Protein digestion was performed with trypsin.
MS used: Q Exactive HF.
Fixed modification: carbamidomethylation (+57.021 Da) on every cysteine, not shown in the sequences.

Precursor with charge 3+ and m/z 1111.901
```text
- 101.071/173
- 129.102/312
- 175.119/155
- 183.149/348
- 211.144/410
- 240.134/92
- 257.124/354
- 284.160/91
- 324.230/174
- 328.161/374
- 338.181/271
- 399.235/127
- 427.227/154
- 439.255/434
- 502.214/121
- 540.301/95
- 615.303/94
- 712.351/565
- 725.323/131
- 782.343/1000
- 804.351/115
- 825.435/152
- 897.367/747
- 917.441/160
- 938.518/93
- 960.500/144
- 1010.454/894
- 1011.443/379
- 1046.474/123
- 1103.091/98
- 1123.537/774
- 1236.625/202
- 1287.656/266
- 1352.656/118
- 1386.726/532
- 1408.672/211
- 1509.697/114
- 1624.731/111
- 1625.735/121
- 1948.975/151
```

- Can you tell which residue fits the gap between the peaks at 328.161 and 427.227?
  The residue matching the gap of 99.066 is valine (V), residue mass 99.068.

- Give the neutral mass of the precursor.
  In daltons, 3332.681, from (m/z − 1.00728) × 3.

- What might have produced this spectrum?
  AGQAVDDFIEKLVPLLDTGDIIIDGGNSEYR, 99%

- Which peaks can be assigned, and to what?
  175.119 -> y1 | 338.181 -> y2 | 725.323 -> y6 | 782.343 -> y7 | 897.367 -> y8 | 1010.454 -> y9 | 1123.537 -> y10 | 1236.625 -> y11 | 1408.672 -> y13 | 1624.731 -> y15 | 257.124 -> b3 | 328.161 -> b4 | 427.227 -> b5 | 804.351 -> b8 | 917.441 -> b9 | 1046.474 -> b10 | 1287.656 -> b12 | 1386.726 -> b13 | 101.071 -> a2 | 399.235 -> a5 | 183.149 -> internal-PL-CO | 211.144 -> internal-PL | 324.230 -> internal-PLL | 439.255 -> internal-PLLD | 540.301 -> internal-PLLDT | 1625.735 -> y15 iso1

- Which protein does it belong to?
  6-phosphogluconate dehydrogenase, decarboxylating (PGD, P52209), residues 77 to 107.

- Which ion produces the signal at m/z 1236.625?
  You are looking at y11 at m/z 1236.625, which corresponds to the last 11 residues (IIIDGGNSEYR), charge 1+.